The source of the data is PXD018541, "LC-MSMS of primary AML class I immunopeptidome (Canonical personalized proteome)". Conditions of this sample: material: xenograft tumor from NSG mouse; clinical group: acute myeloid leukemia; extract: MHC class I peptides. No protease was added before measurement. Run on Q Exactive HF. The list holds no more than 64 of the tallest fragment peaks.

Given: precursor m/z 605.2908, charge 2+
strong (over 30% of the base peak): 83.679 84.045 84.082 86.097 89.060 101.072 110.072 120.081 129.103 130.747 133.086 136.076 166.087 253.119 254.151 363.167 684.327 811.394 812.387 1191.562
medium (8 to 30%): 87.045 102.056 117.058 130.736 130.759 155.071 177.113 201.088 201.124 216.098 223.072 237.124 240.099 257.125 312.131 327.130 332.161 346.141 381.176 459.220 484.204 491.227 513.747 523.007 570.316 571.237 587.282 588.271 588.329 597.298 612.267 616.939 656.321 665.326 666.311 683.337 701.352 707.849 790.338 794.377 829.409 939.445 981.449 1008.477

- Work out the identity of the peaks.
  - imm(E-H2O), 84.045
- imm(K-NH3), 84.082
- imm(L/I), 86.097
- a1, 101.072
- imm(E), 102.056
- imm(F), 120.081
- y1, 166.087
- b2-H2O, 240.099
- y2, 253.119
- y3-H2O, 363.167
- y3, 381.176
- b4-NH3, 484.204
- y4-H2O, 491.227
- b9-H2O^2+, 513.747
- b5-NH3, 571.237
- b5, 588.271
- b6-H2O, 683.337
- b6-NH3, 684.327
- b6, 701.352
- b7-H2O, 811.394
- b7-NH3, 812.387
- b7, 829.409
- b8-H2O, 939.445

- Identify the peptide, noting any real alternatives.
  QEKDSIQQSF
Estimated probability: 99%

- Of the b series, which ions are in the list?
  b5, b6 and b7.

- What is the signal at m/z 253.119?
  The peak at m/z 253.119 is assigned to y2, which represents the last 2 residues (SF), charge 1+.